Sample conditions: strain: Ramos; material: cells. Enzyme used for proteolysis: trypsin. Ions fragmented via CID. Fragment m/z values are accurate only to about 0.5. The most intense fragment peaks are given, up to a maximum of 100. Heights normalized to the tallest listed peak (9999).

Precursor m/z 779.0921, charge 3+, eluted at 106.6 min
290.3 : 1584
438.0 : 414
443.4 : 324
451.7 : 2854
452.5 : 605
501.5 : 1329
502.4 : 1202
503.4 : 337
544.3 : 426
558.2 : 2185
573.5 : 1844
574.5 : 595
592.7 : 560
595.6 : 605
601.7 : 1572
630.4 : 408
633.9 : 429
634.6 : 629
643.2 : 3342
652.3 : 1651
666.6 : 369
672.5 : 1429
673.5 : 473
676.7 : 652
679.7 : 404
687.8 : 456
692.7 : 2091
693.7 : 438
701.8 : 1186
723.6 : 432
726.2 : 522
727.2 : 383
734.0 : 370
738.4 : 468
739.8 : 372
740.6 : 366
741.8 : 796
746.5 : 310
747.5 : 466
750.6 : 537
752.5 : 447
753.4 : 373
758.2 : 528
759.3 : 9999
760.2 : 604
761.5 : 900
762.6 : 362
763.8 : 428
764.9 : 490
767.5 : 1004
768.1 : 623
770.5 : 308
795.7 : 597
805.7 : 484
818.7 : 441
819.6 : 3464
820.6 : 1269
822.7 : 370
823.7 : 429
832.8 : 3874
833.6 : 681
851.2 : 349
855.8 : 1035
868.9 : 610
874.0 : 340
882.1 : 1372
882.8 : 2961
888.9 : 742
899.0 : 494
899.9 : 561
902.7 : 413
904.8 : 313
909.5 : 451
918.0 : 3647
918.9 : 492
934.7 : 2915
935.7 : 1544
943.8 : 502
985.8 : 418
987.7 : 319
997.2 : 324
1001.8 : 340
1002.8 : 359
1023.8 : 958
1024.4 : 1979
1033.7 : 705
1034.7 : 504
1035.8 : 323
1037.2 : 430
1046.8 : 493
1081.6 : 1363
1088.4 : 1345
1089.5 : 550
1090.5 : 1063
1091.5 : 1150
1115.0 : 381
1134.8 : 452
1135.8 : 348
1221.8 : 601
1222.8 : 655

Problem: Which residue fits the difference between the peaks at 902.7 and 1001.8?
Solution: The gap equals 99.1 and corresponds to valine (V), which has a residue mass of 99.1.

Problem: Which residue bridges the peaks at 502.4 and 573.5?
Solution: The two peaks differ by 71.1; this matches alanine (A), residue mass 71.0.

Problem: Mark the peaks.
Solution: 290.3 (y2+); 501.5 (b6++); 502.4 (y4+); 503.4 (y4+ M+1); 558.2 (b7++); 573.5 (y5+); 574.5 (y5+ M+1); 601.7 (b8++); 643.2 (b9-H2O++); 652.3 (b9++); 672.5 (y6+); 673.5 (y6+ M+1); 692.7 (b10-H2O++); 701.8 (b10++); 759.3 (b11++); 819.6 (y7+); 820.6 (y7+ M+1); 832.8 (b12++); 882.1 (b13++); 902.7 (b5+); 918.0 (b14++); 934.7 (y8+); 935.7 (y8+ M+1); 1001.8 (b6+); 1023.8 (b16++); 1033.7 (y9+); 1034.7 (y9+ M+1); 1134.8 (y10+); 1135.8 (y10+ M+1)

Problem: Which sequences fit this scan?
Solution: [+304.2071]-RVVNEVLSTVDFVAPDDR
Probability: 99%

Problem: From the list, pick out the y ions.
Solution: y2, y4, y5, y6, y7, y8, y9 and y10.

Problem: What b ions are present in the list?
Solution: b5, b6, b7, b8, b9, b10, b11, b12, b13, b14 and b16.